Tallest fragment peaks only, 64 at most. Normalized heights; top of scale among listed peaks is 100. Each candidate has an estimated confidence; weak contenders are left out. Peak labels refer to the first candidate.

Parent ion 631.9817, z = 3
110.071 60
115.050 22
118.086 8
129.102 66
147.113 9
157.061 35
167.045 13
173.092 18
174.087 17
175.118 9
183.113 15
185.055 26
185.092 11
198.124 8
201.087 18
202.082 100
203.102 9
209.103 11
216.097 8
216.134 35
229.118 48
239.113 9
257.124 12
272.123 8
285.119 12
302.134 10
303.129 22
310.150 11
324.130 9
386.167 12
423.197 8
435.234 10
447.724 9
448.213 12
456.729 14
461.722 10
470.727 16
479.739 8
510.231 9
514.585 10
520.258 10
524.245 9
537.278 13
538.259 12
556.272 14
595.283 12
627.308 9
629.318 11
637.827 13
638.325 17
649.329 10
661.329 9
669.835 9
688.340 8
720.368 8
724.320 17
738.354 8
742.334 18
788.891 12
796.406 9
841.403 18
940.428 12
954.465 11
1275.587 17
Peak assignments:
202.082,b2
110.071,H immonium
229.118,y2-H2O
216.134,int(SK)
185.055,b2-NH3
303.129,b3
201.087,int(AE)
841.403,y8
173.092,int(TA)
742.334,y7
638.325,y12++
174.087,a2
724.320,y7-H2O
470.727,b9++
556.272,y5
285.119,b3-H2O
386.167,b4-H2O
788.891,b15++
538.259,y5-H2O
185.092,int(PS)
209.103,int(AH)
629.318,y12-H2O++
310.150,int(AHT)
461.722,b9-H2O++
649.329,int(PSHLVD)
302.134,int(TAE)
435.234,int(PSHL)
669.835,b13++
324.130,int(DAH)
796.406,y15++
627.308,y6
239.113,int(HT)
203.102,int(TT)
118.086,y1
216.097,int(NT)
198.124,int(SK-H2O)
423.197,int(VDAH)
Putative peptide: SNTTSKPSHLVDAHTAEV
Probability: 99%
Lower-ranked matches: nothing close
Modifications: none | Chemical formula: C79H128N24O30 | Mass error: +0.2 ppm | Cleavages seen: 10 of 17 | Source protein: Histone-binding protein RBBP7 (RBBP7, Q16576) | Protein positions: 258-275 | Observed mass: 1892.923 Da | Stretches of unproven order: S1-N2, T4-K6, P7-H9, H14-T15, A16-E17

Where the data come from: Sample: Homo sapiens. Sample conditions: clinical group: histologically normal; time: adult; material: CD8+ T cells; extract: basic reversed-phase peptide fractionation; method: basic reversed-phase fractionation, LTQ Orbitrap Elite; fraction: 21. Fragmentation = HCD.